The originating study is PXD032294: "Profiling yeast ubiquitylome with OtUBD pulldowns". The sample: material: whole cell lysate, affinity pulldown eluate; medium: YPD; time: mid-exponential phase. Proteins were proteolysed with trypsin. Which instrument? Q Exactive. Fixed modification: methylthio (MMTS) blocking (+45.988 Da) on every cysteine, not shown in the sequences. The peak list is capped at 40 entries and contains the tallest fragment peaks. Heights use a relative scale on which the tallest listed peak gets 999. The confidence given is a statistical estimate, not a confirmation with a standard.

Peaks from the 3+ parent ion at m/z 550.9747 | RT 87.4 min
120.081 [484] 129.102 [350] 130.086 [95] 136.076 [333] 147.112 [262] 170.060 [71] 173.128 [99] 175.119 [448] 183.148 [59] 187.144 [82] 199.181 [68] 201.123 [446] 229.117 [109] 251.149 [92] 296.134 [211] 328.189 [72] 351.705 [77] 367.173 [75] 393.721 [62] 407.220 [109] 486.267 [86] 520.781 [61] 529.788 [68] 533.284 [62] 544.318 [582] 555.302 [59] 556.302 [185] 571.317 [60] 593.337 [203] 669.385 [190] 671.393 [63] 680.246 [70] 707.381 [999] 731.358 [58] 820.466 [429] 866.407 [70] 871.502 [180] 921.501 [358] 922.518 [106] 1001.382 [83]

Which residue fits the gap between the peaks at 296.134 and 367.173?
The distance between the peaks is 71.039, which fits the residue mass of alanine (A), 71.037.

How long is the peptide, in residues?
The peptide has 15 residues.

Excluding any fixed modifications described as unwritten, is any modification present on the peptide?
Nope.

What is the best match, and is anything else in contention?
TGHALLHTLYGQALR
ID confidence: 0.99

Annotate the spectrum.
y1 = 175.119 | y5 = 544.318 | y6 = 707.381 | y7 = 820.466 | y9++ = 529.788 | b3 = 296.134 | b4 = 367.173 | b6 = 593.337 | y9-H2O++ = 520.781 | y12-H2O++ = 669.385 | b8-H2O++ = 407.220 | LH internal = 251.149 | Y immonium = 136.076

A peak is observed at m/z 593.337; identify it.
The peak at m/z 593.337 comes from b6, that is, the first 6 residues (TGHALL), charge 1+.

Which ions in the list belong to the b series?
b3, b4 and b6.